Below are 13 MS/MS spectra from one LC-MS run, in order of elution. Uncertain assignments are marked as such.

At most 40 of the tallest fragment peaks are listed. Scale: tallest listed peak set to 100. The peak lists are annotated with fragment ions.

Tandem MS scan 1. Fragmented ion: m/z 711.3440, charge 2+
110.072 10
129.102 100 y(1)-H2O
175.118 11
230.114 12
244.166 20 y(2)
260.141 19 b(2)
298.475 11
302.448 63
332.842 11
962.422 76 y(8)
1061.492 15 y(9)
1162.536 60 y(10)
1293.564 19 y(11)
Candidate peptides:
- KMTVTDQ(+0.98)VNC(+57.02)PK (prob. 65%)
- KMTVTDQVN(+0.98)C(+57.02)PK (prob. 20%)
- another sequence or form (prob. 15%)
The site of the modification is ambiguous.
Protein match: Apolipoprotein D (APOD, P05090)

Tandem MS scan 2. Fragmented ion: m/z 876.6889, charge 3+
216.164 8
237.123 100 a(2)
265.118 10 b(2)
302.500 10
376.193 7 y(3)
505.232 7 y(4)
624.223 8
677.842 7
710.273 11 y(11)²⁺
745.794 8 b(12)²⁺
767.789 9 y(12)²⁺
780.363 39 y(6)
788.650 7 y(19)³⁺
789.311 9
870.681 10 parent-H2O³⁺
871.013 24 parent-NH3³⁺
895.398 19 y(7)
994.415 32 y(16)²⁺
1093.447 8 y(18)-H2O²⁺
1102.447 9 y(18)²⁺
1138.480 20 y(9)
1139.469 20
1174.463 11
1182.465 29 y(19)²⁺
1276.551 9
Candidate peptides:
- TYC(+57.02)SEPEKVDKDNEDFQESNR + a potassium ion in place of a proton (+37.956 Da) (site open) (prob. 90%)
Protein match: Ceruloplasmin (CP, P00450)

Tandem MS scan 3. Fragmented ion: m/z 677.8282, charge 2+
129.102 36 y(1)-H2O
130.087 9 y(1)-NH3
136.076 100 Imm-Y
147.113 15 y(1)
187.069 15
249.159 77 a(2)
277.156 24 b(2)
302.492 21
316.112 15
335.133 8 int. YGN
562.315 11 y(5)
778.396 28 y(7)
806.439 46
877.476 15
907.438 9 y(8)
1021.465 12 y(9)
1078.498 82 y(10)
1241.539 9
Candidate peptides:
- IYGNQ(+0.98)DTSSQLK (prob. 95%)
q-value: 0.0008
Protein match: Inter-alpha-trypsin inhibitor heavy chain H2 (ITIH2, P19823)

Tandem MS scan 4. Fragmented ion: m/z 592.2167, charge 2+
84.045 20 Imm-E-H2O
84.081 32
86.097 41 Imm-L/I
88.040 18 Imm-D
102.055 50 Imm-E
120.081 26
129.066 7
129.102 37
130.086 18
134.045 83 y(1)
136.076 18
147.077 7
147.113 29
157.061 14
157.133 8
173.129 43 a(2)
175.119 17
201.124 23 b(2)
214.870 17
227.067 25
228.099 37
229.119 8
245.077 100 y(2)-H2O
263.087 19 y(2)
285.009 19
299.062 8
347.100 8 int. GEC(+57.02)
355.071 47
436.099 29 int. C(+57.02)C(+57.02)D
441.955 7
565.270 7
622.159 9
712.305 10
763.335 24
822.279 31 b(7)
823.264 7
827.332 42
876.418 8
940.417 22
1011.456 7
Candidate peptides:
- SLGEC(+57.02)C(+57.02)DVED (prob. 75%)
- another sequence or form (prob. 25%)

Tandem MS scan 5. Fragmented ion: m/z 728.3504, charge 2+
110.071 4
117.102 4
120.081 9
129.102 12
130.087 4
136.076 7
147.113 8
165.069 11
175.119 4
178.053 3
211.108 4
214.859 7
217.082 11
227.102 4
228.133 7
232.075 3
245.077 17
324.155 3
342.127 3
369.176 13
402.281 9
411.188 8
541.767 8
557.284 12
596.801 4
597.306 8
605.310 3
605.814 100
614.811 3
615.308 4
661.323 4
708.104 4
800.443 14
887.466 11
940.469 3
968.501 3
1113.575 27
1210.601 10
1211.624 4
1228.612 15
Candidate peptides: unknown

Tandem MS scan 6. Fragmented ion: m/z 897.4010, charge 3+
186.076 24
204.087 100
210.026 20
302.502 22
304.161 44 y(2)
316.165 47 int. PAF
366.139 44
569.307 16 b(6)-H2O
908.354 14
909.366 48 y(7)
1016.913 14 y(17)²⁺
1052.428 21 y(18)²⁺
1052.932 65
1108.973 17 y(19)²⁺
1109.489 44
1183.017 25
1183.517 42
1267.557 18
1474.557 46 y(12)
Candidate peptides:
- ASPAFLASQNTKGEESYC(+57.02)IC(+57.02)GN(+0.98)ER (prob. 85%)
- another sequence or form (prob. 15%)
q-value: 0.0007
Protein match: Pregnancy zone protein (PZP, P20742)

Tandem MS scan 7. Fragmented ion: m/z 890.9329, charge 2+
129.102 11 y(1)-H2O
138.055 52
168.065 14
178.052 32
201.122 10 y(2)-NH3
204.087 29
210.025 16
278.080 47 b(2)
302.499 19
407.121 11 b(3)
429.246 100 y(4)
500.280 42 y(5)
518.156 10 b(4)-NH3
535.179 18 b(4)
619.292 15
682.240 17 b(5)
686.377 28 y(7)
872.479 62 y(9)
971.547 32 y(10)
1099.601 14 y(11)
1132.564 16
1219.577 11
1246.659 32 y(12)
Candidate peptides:
- NM(+31.99)EQFQVSVSVAPNAK (prob. 85%)
- another sequence or form (prob. 15%)
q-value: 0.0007
Protein match: Inter-alpha-trypsin inhibitor heavy chain H4 (ITIH4, Q14624)

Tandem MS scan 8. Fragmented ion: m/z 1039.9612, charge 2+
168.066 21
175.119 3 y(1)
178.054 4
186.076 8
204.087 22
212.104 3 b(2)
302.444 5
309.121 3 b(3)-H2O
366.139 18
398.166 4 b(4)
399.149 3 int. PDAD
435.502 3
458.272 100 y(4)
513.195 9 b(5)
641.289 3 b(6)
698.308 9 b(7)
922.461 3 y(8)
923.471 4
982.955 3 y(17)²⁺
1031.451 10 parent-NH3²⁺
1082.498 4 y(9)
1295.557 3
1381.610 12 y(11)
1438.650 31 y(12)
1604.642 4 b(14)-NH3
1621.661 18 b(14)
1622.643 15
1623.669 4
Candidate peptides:
- NPDADKGPW(+15.99)C(+57.02)FTTDPSVR (prob. 70%)
- NPDADKGP(+15.99)WC(+57.02)FTTDPSVR (prob. 5%)
- another sequence or form (prob. 25%)
The site of the modification is ambiguous.

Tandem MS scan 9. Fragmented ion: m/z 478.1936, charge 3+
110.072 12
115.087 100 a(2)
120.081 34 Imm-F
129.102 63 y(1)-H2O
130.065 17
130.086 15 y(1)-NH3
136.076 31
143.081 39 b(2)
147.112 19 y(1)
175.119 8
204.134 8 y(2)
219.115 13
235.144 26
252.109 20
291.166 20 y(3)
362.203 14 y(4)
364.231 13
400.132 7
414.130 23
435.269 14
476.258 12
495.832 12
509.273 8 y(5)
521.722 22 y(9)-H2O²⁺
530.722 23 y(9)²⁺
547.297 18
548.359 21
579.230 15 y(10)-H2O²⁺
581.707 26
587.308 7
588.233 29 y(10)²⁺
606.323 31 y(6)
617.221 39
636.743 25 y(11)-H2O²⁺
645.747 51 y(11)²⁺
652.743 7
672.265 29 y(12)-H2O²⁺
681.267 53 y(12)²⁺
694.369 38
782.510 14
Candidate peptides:
- AADDTWEPFASGK with a calcium ion in place of two protons (+37.947 Da); the site is not settled (prob. 90%)
Protein match: Transthyretin (TTR, P02766)

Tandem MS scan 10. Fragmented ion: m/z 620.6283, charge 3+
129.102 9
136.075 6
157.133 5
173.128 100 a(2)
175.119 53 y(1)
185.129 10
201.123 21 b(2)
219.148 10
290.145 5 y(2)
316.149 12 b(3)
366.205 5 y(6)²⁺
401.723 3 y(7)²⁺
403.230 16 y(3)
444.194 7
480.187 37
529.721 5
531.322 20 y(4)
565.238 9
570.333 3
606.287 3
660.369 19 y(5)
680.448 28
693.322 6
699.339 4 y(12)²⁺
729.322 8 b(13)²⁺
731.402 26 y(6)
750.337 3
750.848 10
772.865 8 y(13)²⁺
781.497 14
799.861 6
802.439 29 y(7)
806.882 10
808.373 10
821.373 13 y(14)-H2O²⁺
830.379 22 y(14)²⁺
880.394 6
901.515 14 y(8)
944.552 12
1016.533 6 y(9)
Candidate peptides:
- SLDFTELDVAAEKIDR and a calcium ion in place of two protons (+37.947 Da), position not fixed by the fragments (prob. 90%)
Protein match: Angiotensinogen (AGT, P01019)

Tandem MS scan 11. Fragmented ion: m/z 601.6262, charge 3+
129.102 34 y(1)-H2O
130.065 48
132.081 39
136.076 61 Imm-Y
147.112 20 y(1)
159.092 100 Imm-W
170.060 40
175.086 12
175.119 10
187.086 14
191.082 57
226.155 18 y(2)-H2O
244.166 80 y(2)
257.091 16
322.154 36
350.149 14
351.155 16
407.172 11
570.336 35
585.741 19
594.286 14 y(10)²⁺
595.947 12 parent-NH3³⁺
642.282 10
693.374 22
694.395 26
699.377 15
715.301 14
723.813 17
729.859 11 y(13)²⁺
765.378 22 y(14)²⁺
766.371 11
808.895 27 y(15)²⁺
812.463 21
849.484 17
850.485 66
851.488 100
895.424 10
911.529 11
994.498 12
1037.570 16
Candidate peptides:
- WSAGLTSSQVDLYIPK + a calcium ion in place of two protons (+37.947 Da) (site open) (prob. 40%)
- another sequence or form (prob. 60%)

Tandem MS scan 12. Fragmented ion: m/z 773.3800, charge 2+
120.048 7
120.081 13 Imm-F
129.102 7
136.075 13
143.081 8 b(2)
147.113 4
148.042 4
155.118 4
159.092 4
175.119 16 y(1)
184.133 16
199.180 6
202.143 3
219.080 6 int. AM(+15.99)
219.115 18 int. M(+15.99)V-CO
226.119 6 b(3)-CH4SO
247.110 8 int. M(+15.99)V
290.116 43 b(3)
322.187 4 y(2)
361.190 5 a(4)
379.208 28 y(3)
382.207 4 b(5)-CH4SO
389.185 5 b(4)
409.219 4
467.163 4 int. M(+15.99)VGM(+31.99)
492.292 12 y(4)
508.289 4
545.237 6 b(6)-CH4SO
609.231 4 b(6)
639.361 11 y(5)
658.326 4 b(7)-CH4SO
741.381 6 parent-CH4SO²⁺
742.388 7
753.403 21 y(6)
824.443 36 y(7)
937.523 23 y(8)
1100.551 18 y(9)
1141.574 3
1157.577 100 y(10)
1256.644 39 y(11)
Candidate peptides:
- AAM(+15.99)VGM(+31.99)LANFLGFR (prob. 90%)
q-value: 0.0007
Protein match: Angiotensinogen (AGT, P01019)

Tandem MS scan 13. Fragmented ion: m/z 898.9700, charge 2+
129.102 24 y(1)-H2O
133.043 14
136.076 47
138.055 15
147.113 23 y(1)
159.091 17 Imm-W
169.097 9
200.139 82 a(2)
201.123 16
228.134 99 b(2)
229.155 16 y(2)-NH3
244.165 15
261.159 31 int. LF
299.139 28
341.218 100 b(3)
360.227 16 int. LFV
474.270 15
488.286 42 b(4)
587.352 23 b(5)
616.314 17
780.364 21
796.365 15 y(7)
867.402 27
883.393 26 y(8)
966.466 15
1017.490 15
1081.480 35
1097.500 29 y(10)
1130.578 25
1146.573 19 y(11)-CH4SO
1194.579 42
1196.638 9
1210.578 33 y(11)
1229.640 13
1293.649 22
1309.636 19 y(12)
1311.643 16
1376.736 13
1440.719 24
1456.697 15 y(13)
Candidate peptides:
- NILFVIDVSGSM(+15.99)W(+15.99)GVK (prob. 30%)
- another sequence or form (prob. 70%)

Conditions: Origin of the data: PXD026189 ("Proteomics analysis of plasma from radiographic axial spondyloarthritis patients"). Derived from Homo sapiens. Recorded for this sample: material: depleted plasma; treatment: adalimumab; clinical group: axial spondyloarthritis, responder. Proteins were cut into peptides with trypsin. Instrument: Q Exactive HF.